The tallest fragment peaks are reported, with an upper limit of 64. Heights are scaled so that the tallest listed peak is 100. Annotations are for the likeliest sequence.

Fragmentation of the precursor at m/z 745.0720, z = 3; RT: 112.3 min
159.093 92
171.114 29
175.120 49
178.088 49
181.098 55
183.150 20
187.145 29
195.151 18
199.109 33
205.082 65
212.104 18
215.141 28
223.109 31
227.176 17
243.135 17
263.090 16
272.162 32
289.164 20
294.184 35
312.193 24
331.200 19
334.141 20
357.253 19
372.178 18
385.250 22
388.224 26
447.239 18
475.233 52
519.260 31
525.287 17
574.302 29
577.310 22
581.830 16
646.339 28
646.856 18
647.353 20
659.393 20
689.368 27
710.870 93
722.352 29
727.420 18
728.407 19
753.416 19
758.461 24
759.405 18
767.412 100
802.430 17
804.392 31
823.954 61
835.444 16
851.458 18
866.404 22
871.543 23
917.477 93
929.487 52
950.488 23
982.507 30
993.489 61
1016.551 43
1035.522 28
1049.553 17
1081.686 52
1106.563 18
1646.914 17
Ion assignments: 187.15 a2, 205.08 y2, 215.14 b2, 294.18 internal-LPT-18, 312.19 internal-LPT, 334.14 internal-DAF, 372.18 internal-LEE, 525.29 b9^2, 581.83 b10^2, 646.34 b11^2, 710.87 b12^2, 767.41 b13^2, 823.95 b14^2, 950.49 b8, 1049.55 b9, 1646.91 b14
Peptide: LTHKHDAFVLEEILPTLAAD (very likely)
PTMs: none
Precursor error: +6.8 ppm
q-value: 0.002
Cleavage: one end was not made by the enzyme

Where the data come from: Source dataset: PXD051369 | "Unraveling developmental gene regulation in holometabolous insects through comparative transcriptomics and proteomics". Sample origin: Bombyx mori. Conditions of this sample: material: whole animal; time: egg, freshly laid (white); stage: egg. Proteins were digested with trypsin. Fragmentation was carried out by HCD, with Orbitrap Exploris 480 as the instrument.